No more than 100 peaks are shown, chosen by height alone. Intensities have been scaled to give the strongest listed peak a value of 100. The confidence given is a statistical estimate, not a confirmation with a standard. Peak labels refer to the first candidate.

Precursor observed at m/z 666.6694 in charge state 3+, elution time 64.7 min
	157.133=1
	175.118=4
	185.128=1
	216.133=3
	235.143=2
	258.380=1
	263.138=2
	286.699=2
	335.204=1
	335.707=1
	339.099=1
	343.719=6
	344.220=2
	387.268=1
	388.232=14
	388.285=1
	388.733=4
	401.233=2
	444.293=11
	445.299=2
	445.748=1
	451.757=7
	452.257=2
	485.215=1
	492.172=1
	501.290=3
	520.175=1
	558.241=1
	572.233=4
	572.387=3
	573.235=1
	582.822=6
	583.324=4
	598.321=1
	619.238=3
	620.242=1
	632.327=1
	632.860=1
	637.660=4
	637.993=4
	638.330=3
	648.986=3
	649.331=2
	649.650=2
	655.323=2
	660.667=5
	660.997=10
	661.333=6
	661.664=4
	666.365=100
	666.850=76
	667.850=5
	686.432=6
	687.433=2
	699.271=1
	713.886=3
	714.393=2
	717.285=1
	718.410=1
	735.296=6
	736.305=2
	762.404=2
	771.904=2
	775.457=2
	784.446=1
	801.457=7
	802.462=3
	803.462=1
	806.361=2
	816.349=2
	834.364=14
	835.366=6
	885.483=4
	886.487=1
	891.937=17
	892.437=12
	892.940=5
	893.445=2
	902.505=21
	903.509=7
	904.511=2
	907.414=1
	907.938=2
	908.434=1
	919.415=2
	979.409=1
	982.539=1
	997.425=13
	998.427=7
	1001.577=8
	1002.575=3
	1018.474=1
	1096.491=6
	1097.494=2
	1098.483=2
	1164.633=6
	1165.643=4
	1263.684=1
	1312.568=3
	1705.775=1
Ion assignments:
175.118,y1
216.133,b2
235.143,int YV-CO
263.138,int YV
286.699,y5^2
335.204,y6-NH3^2
343.719,y6^2
344.220,y6^2 iso1
387.268,y3
401.233,y7^2
444.293,y4
445.299,y4 iso1
451.757,y8^2
452.257,y8^2 iso1
501.290,y9^2
572.233,b6
572.387,y5
573.235,b6 iso1
582.822,y10^2
583.324,y10^2 iso1
637.660,y17^3
637.993,y17^3 iso1
638.330,y17^3 iso2
660.667,prec-H2O^3
660.997,prec-NH3^3
661.333,prec-NH3^3 iso1
661.664,prec-NH3^3 iso2
686.432,y6
687.433,y6 iso1
713.886,y12^2
714.393,y12^2 iso1
717.285,b7-H2O
735.296,b7
736.305,b7 iso1
762.404,y13^2
801.457,y7
802.462,y7 iso1
803.462,y7 iso2
806.361,b15^2
816.349,b8-H2O
834.364,b8
835.366,b8 iso1
885.483,y8-NH3
886.487,y8-NH3 iso1
891.937,y16^2
892.437,y16^2 iso1
892.940,y16^2 iso2
893.445,y16^2 iso3
902.505,y8
903.509,y8 iso1
904.511,y8 iso2
979.409,b9-H2O
997.425,b9
998.427,b9 iso1
1001.577,y9
1002.575,y9 iso1
1096.491,b10
1097.494,b10 iso1
1164.633,y10
1165.643,y10 iso1
1312.568,b12
Call: SKDGSD(-18.01)YVYVTDNKGVIR
ID confidence: low
Runners-up: SKD(-18.01)GSDYVYVTDNKGVIR - very low; SKDGS(-18.01)DYVYVTDNKGVIR - very low
The doubt is over which residue is modified.
Protein: Glucan-binding YG repeat protein (ABID13_002364, A0ABV2FXG7) | Protein positions: 560-577 | Neutral mass: 1996.986 Da

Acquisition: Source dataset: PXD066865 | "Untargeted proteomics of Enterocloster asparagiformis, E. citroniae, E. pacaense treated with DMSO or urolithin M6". Protease for the digest: trypsin. Instrument | Orbitrap Fusion.